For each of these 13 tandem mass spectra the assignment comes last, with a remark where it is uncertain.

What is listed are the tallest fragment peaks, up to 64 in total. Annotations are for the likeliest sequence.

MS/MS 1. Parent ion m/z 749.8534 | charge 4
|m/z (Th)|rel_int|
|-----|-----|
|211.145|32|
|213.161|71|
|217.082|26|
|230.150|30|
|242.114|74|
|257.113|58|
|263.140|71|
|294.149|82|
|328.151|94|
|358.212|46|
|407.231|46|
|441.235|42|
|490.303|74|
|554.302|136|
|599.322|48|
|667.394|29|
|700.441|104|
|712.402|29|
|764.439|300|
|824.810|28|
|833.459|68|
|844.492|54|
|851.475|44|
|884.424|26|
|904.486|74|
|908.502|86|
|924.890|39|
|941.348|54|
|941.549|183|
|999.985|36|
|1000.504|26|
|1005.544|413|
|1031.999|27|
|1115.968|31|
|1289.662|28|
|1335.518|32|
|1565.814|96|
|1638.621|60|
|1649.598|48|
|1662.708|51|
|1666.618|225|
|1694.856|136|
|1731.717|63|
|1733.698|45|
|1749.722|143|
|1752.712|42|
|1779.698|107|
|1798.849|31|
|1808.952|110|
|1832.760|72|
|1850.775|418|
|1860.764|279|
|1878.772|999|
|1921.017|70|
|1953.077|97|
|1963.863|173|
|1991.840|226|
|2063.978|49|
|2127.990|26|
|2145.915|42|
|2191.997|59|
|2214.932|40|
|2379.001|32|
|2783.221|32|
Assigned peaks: 294.149 y2, 407.231 y3, 554.302 y4, 667.394 y5, 764.439 y6, 851.475 y7, 908.502 y8, 1005.544 y9, 2191.997 y20, 213.161 b2, 1335.518 b11, 1662.708 b15, 1749.722 b16, 1878.772 b17, 1991.840 b18, 2145.915 b20, 230.150 y2-64, 490.303 y4-64, 700.441 y6-64, 833.459 y7-18, 844.492 y8-64, 941.549 y9-64, 1731.717 b16-18, 1860.764 b17-18, 2214.932 b21-18, 1850.775 a17, 1963.863 a18, 211.145 IP internal, 217.082 SE internal, 242.114 PGS internal, 358.212 PIF internal, 599.322 PGSPIF internal
Call: VLSEDNFESLYNAAASEIPGSPIFIM[Oxidation]K and a calcium ion in place of two protons (+37.947 Da), position not fixed by the fragments (0.90)

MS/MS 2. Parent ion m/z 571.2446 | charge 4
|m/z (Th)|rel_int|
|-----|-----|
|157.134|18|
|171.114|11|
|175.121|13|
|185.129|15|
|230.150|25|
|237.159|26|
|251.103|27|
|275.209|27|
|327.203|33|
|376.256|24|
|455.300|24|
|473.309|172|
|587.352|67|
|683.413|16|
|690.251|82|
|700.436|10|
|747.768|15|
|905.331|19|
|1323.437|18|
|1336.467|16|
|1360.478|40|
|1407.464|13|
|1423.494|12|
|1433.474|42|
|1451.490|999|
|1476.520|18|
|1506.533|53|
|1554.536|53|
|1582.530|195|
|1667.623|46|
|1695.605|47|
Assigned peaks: 275.209 y2, 376.256 y3, 473.309 y4, 237.159 y4^2, 587.352 y5, 700.436 y6, 1336.467 b13, 1451.490 b14, 1582.530 b15, 1695.605 b16, 455.300 y4-18, 683.413 y6-17, 1433.474 b14-18, 1423.494 a14, 1554.536 a15, 1667.623 a16, 230.150 TK internal, 251.103 YS internal, 327.203 PTK internal
Call: AGGVC[Carbamidomethyl]EGTVC[Carbamidomethyl]YSGDMLNPTKK, carrying a calcium ion in place of two protons (+37.947 Da) at an undetermined site (0.40)

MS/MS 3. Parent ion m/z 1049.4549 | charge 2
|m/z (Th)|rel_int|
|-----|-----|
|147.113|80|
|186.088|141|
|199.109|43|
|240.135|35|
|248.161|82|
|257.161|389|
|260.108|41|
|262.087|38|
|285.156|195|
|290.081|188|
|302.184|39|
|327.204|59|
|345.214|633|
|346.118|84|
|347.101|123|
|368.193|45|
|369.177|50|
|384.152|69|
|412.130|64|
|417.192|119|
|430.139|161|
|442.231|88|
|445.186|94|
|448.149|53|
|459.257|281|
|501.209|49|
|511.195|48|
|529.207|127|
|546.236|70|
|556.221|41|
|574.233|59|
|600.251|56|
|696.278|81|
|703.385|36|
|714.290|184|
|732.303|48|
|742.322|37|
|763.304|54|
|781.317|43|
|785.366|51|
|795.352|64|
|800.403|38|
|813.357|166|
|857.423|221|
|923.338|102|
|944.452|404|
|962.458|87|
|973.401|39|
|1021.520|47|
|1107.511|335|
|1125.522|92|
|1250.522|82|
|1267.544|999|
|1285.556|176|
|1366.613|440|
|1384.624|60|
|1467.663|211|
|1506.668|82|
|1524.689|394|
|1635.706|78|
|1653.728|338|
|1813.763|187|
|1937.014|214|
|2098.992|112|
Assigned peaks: none made
Call: no peptide assigned

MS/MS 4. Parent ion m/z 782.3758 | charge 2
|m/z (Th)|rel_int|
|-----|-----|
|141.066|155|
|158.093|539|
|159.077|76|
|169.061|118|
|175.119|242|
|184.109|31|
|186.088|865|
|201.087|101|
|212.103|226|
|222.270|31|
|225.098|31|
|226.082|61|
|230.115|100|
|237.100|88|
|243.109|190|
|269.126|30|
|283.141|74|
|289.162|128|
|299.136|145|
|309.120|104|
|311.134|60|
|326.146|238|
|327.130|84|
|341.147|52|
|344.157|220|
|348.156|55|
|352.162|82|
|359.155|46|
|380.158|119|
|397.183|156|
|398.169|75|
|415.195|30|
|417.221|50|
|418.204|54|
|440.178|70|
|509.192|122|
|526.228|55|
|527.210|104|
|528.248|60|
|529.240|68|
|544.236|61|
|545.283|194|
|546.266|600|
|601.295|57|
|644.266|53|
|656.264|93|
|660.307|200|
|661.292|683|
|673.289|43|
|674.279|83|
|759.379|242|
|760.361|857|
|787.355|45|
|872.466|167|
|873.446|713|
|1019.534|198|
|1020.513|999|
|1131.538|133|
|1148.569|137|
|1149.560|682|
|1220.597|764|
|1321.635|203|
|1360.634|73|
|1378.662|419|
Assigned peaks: 175.119 y1, 289.162 y2, 418.204 y3, 546.266 y4, 661.292 y5, 760.361 y6, 873.446 y7, 1020.513 y8, 1149.560 y9, 1220.597 y10, 1321.635 y11, 1378.662 y12, 186.088 b2, 243.109 b3, 344.157 b4, 415.195 b5, 544.236 b6, 529.240 y4-17, 644.266 y5-17, 1131.538 y9-18, 169.061 b2-17, 225.098 b3-18, 226.082 b3-17, 326.146 b4-18, 327.130 b4-17, 397.183 b5-18, 398.169 b5-17, 526.228 b6-18, 527.210 b6-17, 673.289 b7-18, 674.279 b7-17, 158.093 a2, 141.066 GT-18 internal, 159.077 GT internal, 201.087 AE internal, 212.103 AGT-18 internal, 230.115 AGT internal, 348.156 AEF internal, 359.155 GTAE internal
Call: NAGTAEFLVDQQ[Deamidated]NR (0.70); NAGTAEFLVDQ[Deamidated]QNR (0.20); NAGTAEFLVDQQN[Deamidated]R (0.05)
The peaks do not settle the modification site.

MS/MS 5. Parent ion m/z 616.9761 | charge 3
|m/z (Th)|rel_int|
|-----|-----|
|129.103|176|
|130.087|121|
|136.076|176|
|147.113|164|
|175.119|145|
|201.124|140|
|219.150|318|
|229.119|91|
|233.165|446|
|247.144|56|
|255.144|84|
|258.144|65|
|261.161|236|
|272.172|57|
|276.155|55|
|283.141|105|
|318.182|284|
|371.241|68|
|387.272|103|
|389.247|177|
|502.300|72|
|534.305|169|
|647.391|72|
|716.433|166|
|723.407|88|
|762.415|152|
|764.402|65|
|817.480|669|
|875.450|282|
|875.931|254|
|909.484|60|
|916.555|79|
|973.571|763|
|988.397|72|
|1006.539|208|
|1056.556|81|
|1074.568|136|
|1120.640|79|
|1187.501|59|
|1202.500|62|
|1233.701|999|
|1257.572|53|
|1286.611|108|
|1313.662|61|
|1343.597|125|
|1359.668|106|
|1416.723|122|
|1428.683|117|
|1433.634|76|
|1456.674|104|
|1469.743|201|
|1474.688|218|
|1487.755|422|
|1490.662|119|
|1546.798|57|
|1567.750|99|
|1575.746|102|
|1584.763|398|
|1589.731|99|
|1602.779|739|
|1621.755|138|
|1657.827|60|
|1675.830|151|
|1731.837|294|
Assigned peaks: 147.113 y1, 1416.723 y12, 1487.755 y13, 1602.779 y14, 247.144 b2, 1433.634 b12, 1589.731 b14, 129.103 y1-18, 130.087 y1-17, 1286.611 y11-17, 1469.743 y13-18, 1584.763 y14-18, 1731.837 y15-18, 219.150 a2
Call: VFDALNDIHQLEVGIK with a calcium ion in place of two protons (+37.947 Da) (unlocalised) (0.40)

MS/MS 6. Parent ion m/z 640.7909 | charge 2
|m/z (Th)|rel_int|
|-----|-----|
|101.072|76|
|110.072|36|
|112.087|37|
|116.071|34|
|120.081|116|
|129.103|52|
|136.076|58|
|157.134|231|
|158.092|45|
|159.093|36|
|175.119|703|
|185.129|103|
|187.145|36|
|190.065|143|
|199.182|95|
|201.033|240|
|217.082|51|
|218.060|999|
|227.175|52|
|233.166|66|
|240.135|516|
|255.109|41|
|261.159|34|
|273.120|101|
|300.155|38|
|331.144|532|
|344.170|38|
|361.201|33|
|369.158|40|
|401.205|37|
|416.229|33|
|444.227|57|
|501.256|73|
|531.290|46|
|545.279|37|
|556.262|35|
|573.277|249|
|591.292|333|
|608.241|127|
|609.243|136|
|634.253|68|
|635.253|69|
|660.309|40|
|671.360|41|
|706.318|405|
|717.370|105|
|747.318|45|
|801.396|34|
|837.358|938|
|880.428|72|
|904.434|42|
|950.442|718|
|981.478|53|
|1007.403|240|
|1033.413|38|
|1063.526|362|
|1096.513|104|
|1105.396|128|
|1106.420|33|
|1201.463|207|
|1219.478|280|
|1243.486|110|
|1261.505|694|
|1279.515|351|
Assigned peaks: 175.119 y1, 361.201 y2, 591.292 y4, 706.318 y5, 837.358 y6, 950.442 y7, 1063.526 y8, 218.060 b2, 331.144 b3, 444.227 b4, 158.092 y1-17, 344.170 y2-17, 573.277 y4-18, 190.065 a2, 199.182 LL-28 internal, 227.175 LL internal, 112.087 R-17 immonium, 159.093 W immonium
Call: GC[Carbamidomethyl]LLMDT[Formyl]TWR (0.45); GC[Carbamidomethyl]LLMDTT[Formyl]WR (0.40)
The peaks do not settle the modification site.

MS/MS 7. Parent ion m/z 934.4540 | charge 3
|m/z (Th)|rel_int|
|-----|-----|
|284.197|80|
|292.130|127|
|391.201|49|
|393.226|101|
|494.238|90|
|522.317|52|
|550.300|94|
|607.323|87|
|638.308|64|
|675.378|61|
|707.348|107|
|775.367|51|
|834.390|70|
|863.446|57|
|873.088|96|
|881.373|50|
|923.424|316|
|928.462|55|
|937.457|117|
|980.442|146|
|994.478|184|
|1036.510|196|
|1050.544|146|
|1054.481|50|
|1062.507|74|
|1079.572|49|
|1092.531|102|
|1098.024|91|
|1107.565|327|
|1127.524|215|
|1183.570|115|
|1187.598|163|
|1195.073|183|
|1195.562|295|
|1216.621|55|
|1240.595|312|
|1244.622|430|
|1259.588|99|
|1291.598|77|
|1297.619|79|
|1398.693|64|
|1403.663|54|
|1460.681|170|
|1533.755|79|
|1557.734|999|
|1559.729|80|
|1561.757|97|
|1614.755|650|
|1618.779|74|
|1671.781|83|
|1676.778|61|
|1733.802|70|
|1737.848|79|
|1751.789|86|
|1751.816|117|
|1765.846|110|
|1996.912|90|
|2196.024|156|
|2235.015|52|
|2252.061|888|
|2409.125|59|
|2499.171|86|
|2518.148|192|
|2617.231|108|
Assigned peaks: 393.226 y3, 707.348 y6, 923.424 y8, 1036.510 y9, 1183.570 y10, 1240.595 y11, 1403.663 y12, 1460.681 y13, 1557.734 y14, 1751.816 y15, 1062.507 y18^2, 1098.024 y19^2, 2252.061 y20, 1195.073 y21^2, 2518.148 y22, 1259.588 y22^2, 2617.231 y23, 284.197 b3, 550.300 b5, 607.323 b6, 937.457 b9, 1050.544 b10, 1244.622 b11, 1398.693 b13, 1561.757 b14, 1618.779 b15, 1765.846 b16, 2409.125 b22, 1733.802 y15-18, 2235.015 y20-17, 1216.621 a11, 1533.755 a14, 1737.848 a16, 928.462 prec-18^3
Call: IAVEHGAQMIH[Carbamidomethyl]PGYGFLSENAEFAR (0.70)

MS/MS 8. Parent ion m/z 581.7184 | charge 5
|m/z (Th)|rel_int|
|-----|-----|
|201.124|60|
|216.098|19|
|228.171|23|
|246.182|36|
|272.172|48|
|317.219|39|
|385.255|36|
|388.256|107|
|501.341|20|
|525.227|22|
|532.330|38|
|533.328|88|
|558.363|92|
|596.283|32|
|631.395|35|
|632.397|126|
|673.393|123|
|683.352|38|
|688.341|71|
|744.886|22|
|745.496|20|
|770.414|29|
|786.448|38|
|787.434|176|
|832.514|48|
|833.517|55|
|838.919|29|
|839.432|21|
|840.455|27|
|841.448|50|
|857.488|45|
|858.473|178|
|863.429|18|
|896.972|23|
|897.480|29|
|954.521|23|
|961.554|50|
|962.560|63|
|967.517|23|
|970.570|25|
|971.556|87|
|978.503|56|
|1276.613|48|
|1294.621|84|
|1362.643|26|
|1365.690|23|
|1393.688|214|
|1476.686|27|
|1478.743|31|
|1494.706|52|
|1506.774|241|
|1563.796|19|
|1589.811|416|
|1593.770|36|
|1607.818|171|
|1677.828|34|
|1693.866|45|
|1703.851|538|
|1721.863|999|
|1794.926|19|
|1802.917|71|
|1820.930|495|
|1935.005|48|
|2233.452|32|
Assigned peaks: 246.182 y2, 317.219 y3, 388.256 y4, 501.341 y5, 558.363 y6, 673.393 y7, 787.434 y8, 858.473 y9, 971.556 y10, 228.171 b2, 1294.621 b12, 1393.688 b13, 1506.774 b14, 1607.818 b15, 1721.863 b16, 1820.930 b17, 967.517 b18^2, 770.414 y8-17, 841.448 y9-17, 954.521 y10-17, 1276.613 b12-18, 688.341 b13-18^2, 744.886 b14-18^2, 1589.811 b15-18, 1703.851 b16-18, 1802.917 b17-18, 1365.690 a13, 1693.866 a16, 201.124 TV internal, 216.098 TN internal
Call: VKDFVASHDGHTVITNVLIANN[Deamidated]GIAAVK (0.98)
Error: +1.8 ppm

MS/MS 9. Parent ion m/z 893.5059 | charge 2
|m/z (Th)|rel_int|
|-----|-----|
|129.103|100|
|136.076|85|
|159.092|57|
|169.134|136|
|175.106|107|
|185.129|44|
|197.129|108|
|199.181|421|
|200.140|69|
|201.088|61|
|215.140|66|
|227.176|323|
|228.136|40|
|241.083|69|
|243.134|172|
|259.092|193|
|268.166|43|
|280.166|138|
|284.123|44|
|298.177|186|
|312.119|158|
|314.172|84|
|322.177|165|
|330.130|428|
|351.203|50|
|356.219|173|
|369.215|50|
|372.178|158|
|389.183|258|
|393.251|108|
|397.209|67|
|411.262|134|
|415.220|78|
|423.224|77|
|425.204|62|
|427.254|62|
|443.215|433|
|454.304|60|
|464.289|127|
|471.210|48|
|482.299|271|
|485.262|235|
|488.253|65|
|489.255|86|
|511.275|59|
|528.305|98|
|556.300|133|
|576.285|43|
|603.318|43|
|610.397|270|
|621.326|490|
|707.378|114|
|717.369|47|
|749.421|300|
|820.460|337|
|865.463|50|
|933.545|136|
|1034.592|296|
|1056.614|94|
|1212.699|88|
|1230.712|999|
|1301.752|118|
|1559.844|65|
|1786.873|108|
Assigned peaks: none made
Call: unassigned

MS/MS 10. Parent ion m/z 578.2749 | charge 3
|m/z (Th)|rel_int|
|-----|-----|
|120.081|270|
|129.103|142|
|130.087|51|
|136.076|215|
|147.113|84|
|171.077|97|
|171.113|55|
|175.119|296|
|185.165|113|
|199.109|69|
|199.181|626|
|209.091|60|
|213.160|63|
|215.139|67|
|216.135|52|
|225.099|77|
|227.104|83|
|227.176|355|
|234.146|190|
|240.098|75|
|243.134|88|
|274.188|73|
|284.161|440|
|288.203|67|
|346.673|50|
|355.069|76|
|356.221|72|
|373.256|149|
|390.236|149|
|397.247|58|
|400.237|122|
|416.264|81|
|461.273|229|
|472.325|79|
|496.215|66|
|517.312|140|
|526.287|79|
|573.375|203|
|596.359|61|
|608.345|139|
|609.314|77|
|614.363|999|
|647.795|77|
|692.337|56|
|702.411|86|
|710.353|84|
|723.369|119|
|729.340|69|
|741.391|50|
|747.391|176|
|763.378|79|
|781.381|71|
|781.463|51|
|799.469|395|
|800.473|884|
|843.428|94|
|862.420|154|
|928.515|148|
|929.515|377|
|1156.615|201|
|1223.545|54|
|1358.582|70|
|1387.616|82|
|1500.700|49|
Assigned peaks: 147.113 y1, 234.146 y2, 390.236 y4, 461.273 y5, 608.345 y6, 723.369 y7, 496.215 b5, 710.353 b7, 781.381 b8, 129.103 y1-18, 130.087 y1-17, 216.135 y2-18, 240.098 b5-17^2, 692.337 b7-18, 346.673 b7-18^2, 763.378 b8-18, 120.081 F immonium
Call: N[Deamidated]GVSHLTANDDFAGVSK (0.98)
Error: -2.0 ppm

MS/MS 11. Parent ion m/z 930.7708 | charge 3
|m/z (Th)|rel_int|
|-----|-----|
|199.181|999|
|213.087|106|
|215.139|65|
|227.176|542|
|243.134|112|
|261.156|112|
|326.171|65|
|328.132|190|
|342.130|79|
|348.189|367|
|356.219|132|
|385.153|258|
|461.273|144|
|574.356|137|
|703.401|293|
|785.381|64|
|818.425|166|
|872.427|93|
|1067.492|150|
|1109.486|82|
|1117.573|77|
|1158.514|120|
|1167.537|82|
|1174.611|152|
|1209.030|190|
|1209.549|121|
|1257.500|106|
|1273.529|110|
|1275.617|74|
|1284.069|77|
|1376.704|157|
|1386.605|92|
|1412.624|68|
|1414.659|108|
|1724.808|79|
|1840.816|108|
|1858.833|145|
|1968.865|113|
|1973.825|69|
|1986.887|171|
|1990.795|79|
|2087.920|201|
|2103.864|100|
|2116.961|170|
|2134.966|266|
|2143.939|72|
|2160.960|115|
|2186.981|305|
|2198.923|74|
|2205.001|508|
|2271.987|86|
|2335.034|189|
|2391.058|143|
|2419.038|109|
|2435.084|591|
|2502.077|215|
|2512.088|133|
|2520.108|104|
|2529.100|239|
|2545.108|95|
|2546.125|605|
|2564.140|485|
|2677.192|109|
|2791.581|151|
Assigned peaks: 261.156 y2, 348.189 y3, 461.273 y4, 574.356 y5, 703.401 y6, 818.425 y7, 1174.611 y10, 1376.704 y12, 1986.887 y17, 1067.492 y18^2, 2205.001 y19, 1167.537 y20^2, 2435.084 y21, 2564.140 y22, 2677.192 y23, 227.176 b2, 356.219 b3, 2087.920 b18, 1968.865 y17-18, 2116.961 y18-17, 2186.981 y19-18, 1158.514 y20-18^2, 1209.030 y21-18^2, 1209.549 y21-17^2, 2546.125 y22-18, 2198.923 b19-18, 199.181 a2, 215.139 TI internal, 243.134 LE internal
Call: LLETEAFEDNTITTGWLDELISNK and a calcium ion in place of two protons (+37.947 Da), position not fixed by the fragments (0.90)

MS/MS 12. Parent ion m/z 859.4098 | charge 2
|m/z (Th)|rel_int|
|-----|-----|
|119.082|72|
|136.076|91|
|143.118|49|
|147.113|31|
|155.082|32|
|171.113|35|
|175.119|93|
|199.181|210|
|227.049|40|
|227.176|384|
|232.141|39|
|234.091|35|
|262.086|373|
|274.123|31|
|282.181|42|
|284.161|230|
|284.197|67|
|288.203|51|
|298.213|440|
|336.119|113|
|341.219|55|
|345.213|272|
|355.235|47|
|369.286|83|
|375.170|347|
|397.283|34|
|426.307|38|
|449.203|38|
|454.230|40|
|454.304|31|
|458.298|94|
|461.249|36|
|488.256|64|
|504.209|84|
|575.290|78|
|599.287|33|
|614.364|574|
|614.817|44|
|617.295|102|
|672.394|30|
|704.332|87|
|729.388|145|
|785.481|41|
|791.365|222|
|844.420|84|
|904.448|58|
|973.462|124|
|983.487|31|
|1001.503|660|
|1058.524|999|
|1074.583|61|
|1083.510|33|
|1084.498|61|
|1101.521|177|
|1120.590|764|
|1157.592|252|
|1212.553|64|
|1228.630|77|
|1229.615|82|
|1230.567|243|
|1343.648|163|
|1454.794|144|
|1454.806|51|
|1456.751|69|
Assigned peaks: 175.119 y1, 288.203 y2, 614.364 y5, 729.388 y6, 844.420 y7, 973.462 y8, 1101.521 y9, 1230.567 y10, 1343.648 y11, 262.086 b2, 375.170 b3, 488.256 b4, 617.295 b5, 1083.510 y9-18, 1084.498 y9-17, 1212.553 y10-18, 599.287 b5-18, 234.091 a2
Call: TC[Carbamidomethyl]LLEQEN[Deamidated]DPTQLR (0.99)
Error: +3.6 ppm

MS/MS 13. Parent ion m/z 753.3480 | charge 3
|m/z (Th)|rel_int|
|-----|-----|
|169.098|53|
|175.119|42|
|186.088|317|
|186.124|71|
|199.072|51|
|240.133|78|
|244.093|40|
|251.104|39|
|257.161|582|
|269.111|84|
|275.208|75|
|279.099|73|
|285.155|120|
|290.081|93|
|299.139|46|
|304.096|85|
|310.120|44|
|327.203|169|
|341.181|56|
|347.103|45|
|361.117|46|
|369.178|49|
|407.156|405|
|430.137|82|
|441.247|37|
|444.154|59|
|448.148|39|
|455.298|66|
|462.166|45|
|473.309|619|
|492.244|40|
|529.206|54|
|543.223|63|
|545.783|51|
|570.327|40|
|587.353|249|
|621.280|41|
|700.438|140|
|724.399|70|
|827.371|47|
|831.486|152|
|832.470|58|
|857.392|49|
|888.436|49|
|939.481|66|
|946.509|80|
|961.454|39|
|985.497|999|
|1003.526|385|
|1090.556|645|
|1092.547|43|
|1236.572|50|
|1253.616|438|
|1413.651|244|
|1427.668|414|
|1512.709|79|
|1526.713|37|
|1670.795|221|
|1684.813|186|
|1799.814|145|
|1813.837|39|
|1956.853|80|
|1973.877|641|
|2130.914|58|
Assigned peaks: 275.208 y2, 473.309 y4, 587.353 y5, 700.438 y6, 831.486 y7, 946.509 y8, 1003.526 y9, 1090.556 y10, 545.783 y10^2, 1253.616 y11, 1413.651 y12, 1512.709 y13, 1670.795 y15, 1973.877 y17, 186.088 b3, 285.155 b4, 455.298 y4-18, 570.327 y5-17, 1956.853 y17-17, 827.371 b9-18, 257.161 a4, 251.104 YS internal, 304.096 C[Propionamide]E internal, 327.203 PTK internal, 361.117 C[Propionamide]EG internal, 441.247 NPTK internal, 462.166 C[Propionamide]EGT internal
Call: AGGVC[Propionamide]EGTVC[Carbamidomethyl]YSGDMLNPTKK (0.75)

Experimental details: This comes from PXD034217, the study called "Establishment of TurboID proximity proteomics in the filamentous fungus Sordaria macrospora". The sample was sourced from Sordaria macrospora. Digest: trypsin. The mass spectrometer was Q Exactive HF. Fragment m/z values are singly charged equivalents where a charge could be assigned, and as recorded otherwise.